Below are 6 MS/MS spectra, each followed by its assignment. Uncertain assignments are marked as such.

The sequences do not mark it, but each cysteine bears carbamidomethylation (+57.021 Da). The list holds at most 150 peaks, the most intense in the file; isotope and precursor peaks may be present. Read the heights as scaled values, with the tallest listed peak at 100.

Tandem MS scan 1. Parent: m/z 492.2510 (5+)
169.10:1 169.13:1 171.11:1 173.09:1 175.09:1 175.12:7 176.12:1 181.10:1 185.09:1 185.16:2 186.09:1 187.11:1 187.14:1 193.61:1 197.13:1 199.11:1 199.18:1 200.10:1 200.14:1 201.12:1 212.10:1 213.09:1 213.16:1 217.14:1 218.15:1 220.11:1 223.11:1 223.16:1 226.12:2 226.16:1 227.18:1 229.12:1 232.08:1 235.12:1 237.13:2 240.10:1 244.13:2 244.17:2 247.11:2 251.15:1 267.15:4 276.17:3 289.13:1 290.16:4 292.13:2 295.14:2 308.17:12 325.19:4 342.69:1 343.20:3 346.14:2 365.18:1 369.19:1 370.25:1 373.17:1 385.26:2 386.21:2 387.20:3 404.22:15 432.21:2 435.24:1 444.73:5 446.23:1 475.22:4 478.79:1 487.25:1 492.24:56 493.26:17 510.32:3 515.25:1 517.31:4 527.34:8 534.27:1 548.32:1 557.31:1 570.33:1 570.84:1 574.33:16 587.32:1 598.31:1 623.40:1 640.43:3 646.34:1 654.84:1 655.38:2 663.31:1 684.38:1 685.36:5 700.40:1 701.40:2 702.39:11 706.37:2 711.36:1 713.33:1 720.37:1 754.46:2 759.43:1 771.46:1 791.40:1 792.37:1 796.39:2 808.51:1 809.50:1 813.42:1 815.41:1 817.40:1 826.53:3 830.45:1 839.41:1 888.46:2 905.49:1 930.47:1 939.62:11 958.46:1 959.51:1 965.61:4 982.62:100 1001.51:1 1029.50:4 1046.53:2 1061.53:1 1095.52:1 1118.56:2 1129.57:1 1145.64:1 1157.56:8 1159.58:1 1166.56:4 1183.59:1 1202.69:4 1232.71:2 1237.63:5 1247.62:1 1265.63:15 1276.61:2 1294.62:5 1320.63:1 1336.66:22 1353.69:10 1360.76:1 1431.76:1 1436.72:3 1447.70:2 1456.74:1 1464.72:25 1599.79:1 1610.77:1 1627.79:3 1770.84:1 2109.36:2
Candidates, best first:
#1 AVHPEEELRGFAQYQQGIQTR [confident, 99%]
Fragment ions:
* 175.12 = y1 +R
* 276.17 = y2 +T
* 404.22 = y3 +Q
* 517.31 = y4 +I
* 574.33 = y5 +G
* 702.39 = y6 +Q
* 830.45 = y7 +Q
* 171.11 = b2 +AV
* 308.17 = b3 +H
* 534.27 = b5 +PE
* 663.31 = b6 +E
* 1061.53 = b9 +ELR
* 1118.56 = b10 +G
* 1265.63 = b11 +F
* 1336.66 = b12 +A
* 446.23 = b12^3
* 1464.72 = b13 +Q
* 1627.79 = b14 +Y
* 386.21 = y3-H2O
* 387.20 = y3-NH3
* 193.61 = y3-H2O^2
* 684.38 = y6-H2O
* 685.36 = y6-NH3
* 342.69 = y6-H2O^2
* 813.42 = y7-NH3
* 290.16 = b3-H2O
* 1247.62 = b11-H2O
* 1447.70 = b13-NH3
* 1610.77 = b14-NH3
* 1237.63 = a11
* 1436.72 = a13
* 1599.79 = a14
* 325.19 = int(IQT-H2O)
* 343.20 = int(IQT)
* 176.12 = y1 M+1

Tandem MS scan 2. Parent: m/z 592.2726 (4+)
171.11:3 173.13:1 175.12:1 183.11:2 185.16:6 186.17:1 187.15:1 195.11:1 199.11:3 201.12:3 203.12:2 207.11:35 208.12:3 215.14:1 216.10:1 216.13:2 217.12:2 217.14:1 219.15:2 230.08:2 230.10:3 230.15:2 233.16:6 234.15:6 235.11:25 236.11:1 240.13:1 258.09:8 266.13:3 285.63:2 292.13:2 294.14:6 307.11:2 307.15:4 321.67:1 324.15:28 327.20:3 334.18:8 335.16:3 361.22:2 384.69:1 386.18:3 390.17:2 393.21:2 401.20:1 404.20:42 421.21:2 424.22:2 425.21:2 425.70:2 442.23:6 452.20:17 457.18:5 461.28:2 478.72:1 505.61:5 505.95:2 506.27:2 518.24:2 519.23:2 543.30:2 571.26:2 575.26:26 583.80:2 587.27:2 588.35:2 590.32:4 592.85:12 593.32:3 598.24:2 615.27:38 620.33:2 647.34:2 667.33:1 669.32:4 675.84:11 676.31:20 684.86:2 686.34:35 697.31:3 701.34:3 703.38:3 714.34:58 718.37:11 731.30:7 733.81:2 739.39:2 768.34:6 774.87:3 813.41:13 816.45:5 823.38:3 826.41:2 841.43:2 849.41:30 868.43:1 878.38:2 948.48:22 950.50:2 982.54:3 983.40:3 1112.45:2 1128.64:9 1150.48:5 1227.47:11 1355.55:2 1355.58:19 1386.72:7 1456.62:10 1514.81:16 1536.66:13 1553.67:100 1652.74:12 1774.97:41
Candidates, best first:
#1 WHQYVVPTKDECFTGNPCK [confident, 99%]
Fragment ions:
* 307.15 = y2 +CK
* 404.20 = y3 +P
* 518.24 = y4 +N
* 575.26 = y5 +G
* 676.31 = y6 +T
* 823.38 = y7 +F
* 983.40 = y8 +C
* 1112.45 = y9 +E
* 1227.47 = y10 +D
* 1355.58 = y11 +K
* 1456.62 = y12 +T
* 1553.67 = y13 +P
* 1652.74 = y14 +V
* 324.15 = b2 +WH
* 452.20 = b3 +Q
* 615.27 = b4 +Y
* 714.34 = b5 +V
* 386.18 = y3-H2O
* 1536.66 = y13-NH3
* 768.34 = y13-H2O^2
* 598.24 = b4-NH3
* 697.31 = b5-NH3
* 587.27 = a4
* 686.34 = a5
* 171.11 = int(PT-CO)
* 199.11 = int(PT)
* 230.10 = int(PC-CO)
* 230.15 = int(TK)
* 258.09 = int(PC)
* 266.13 = int(HQ)
* 292.13 = int(QY)
* 327.20 = int(PTK)
* 442.23 = int(PTKD)
* 731.30 = int(PTKDEC)

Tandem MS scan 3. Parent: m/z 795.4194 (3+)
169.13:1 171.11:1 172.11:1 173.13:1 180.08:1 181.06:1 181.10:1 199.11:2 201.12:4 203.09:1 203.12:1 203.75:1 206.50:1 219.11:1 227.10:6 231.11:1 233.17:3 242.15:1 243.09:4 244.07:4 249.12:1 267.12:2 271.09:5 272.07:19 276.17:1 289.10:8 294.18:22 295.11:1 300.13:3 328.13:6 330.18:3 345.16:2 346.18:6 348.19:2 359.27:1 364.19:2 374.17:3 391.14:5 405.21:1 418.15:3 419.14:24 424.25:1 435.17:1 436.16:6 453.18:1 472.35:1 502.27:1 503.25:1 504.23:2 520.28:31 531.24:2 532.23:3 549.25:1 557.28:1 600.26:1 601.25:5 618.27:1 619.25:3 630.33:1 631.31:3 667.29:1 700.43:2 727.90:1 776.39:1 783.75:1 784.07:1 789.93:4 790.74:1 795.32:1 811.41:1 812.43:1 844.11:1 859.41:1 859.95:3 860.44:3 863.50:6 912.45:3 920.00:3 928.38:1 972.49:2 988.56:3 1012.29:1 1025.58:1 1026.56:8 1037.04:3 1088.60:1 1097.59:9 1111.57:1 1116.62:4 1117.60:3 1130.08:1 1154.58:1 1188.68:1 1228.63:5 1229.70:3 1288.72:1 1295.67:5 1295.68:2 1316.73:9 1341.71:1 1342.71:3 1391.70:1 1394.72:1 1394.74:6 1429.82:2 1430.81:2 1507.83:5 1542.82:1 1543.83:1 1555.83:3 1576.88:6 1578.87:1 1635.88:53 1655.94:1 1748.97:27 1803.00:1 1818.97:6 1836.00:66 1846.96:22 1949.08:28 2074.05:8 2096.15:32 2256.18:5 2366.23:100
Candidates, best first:
#1 QCFLSLGALVNRITYQPEFK [confident, 99%]
Fragment ions:
* 294.18 = y2 +FK
* 520.28 = y4 +PE
* 912.45 = y7 +TYQ
* 1295.67 = y10 +NRI
* 1394.74 = y11 +V
* 1507.83 = y12 +L
* 1578.87 = y13 +A
* 789.93 = y13^2
* 1635.88 = y14 +G
* 1748.97 = y15 +L
* 1836.00 = y16 +S
* 1949.08 = y17 +L
* 2096.15 = y18 +F
* 2256.18 = y19 +C
* 289.10 = b2 +QC
* 436.16 = b3 +F
* 549.25 = b4 +L
* 276.17 = y2-H2O
* 405.21 = y3-H2O
* 502.27 = y4-H2O
* 503.25 = y4-NH3
* 630.33 = y5-H2O
* 631.31 = y5-NH3
* 1818.97 = y16-NH3
* 271.09 = b2-H2O
* 272.07 = b2-NH3
* 418.15 = b3-H2O
* 419.14 = b3-NH3
* 531.24 = b4-H2O
* 532.23 = b4-NH3
* 618.27 = b5-H2O
* 619.25 = b5-NH3
* 859.41 = b8-H2O
* 972.49 = b9-H2O
* 1341.71 = b12-H2O
* 727.90 = b13-H2O^2
* 1555.83 = b14-H2O
* 859.95 = b15-H2O^2
* 860.44 = b15-NH3^2
* 1846.96 = b16-H2O
* 2074.05 = b18-NH3
* 1037.04 = b18-H2O^2
* 171.11 = int(LG)
* 173.13 = int(LS-CO)
* 199.11 = int(PE-CO)
* 201.12 = int(LS)
* 227.10 = int(PE)
* 242.15 = int(LGA)
* 330.18 = int(FLS-H2O)
* 348.19 = int(FLS)
* 374.17 = int(PEF)

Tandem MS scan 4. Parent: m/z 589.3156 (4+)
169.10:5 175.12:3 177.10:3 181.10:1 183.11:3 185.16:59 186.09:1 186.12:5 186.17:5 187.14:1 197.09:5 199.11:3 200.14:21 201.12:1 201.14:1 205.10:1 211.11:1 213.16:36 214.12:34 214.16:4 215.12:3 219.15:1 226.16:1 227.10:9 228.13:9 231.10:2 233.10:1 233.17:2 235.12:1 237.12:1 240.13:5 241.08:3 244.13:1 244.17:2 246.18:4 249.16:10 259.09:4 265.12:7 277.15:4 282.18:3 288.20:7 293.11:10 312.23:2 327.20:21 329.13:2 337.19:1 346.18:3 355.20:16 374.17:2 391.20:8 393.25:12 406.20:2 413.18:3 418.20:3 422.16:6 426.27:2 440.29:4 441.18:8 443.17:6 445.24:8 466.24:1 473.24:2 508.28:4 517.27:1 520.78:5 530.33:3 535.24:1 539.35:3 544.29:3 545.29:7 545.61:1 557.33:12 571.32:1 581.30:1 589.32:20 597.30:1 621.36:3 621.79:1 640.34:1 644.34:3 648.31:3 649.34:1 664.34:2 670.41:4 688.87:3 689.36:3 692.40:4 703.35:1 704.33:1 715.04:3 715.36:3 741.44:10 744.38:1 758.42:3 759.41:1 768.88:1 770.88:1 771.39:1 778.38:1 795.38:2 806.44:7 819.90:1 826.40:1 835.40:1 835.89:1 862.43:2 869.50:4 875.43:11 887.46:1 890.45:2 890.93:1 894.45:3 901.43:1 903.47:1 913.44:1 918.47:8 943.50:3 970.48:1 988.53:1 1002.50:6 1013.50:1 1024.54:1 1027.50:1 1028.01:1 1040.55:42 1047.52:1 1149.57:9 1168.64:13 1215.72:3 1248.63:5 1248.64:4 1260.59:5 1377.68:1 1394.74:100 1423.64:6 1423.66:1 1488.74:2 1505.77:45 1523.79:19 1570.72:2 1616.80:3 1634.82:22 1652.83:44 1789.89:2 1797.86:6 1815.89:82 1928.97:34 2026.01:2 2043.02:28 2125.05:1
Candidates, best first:
#1 VLVNLYEEPEKPHNALDFVK [confident, 99%]
Fragment ions:
* 246.18 = y2 +VK
* 393.25 = y3 +F
* 508.28 = y4 +D
* 621.36 = y5 +L
* 692.40 = y6 +A
* 806.44 = y7 +N
* 943.50 = y8 +H
* 1040.55 = y9 +P
* 520.78 = y9^2
* 1168.64 = y10 +K
* 649.34 = y11^2 +E
* 1394.74 = y12 +P
* 1523.79 = y13 +E
* 1652.83 = y14 +E
* 1815.89 = y15 +Y
* 1928.97 = y16 +L
* 2043.02 = y17 +N
* 213.16 = b2 +VL
* 312.23 = b3 +V
* 426.27 = b4 +N
* 539.35 = b5 +L
* 640.34 = y11-H2O^2
* 688.87 = y12-H2O^2
* 689.36 = y12-NH3^2
* 1505.77 = y13-H2O
* 1634.82 = y14-H2O
* 1013.50 = y17-NH3^2
* 2125.05 = y18-NH3
* 185.16 = a2
* 589.32 = prec^4
* 186.09 = int(NA)
* 186.12 = int(VN-CO)
* 199.11 = int(EP-CO)
* 200.14 = int(NL-CO)
* 214.12 = int(VN)
* 226.16 = int(KP)
* 227.10 = int(EP)
* 228.13 = int(NL)
* 231.10 = int(EE-CO)
* 235.12 = int(PH)
* 241.08 = int(EE-H2O)
* 249.16 = int(LY-CO)
* 259.09 = int(EE)
* 265.12 = int(YE-CO)
* 277.15 = int(LY)
* 293.11 = int(YE)
* 327.20 = int(LVN)
* 337.19 = int(PEK-H2O)
* 355.20 = int(PEK)
* 391.20 = int(NLY)
* 406.20 = int(LYE)
* 422.16 = int(YEE)
* 440.29 = int(LVNL)
* 535.24 = int(LYEE)
* 648.31 = int(PHNALD)
* 186.17 = a2 M+1
* 201.14 = int(NL-CO) M+1
* 214.16 = b2 M+1
* 215.12 = int(VN) M+1

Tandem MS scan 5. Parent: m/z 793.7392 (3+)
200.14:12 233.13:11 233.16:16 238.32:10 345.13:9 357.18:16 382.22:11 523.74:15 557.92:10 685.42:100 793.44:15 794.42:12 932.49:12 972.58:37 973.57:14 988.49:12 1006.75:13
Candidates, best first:
#1 NLEELDVSYNMVSSLPSLAGLK [possible, 60%]
Fragment ions:
* 685.42 = y7
* 972.58 = y10 +SSL
* 357.18 = b3 +NLE
* 200.14 = a2

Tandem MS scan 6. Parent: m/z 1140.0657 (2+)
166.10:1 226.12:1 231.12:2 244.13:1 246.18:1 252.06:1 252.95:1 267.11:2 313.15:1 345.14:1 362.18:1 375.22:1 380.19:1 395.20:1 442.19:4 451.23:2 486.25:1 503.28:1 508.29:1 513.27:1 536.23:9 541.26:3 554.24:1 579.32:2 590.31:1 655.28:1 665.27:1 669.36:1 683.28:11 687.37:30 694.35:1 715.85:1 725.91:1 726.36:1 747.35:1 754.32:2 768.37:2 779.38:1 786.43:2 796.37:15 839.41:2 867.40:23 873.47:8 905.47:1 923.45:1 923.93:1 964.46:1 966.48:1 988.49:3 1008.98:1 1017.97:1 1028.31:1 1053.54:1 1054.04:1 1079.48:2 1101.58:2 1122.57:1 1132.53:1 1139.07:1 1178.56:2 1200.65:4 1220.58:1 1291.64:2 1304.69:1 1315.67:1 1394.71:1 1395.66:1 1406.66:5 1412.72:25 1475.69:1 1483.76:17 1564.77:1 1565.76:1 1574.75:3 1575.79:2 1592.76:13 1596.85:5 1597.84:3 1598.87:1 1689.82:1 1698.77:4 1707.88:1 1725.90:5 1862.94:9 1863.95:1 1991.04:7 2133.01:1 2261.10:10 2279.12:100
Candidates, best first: unknown

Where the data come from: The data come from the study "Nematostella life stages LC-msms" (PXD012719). Source species: Nematostella vectensis. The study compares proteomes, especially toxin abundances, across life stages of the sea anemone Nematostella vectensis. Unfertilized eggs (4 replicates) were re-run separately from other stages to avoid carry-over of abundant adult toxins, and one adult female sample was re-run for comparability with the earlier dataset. Enzymatic digestion was performed using trypsin. MS/MS acquired on Q Exactive. Note that fragments of known charge are reported as if singly charged.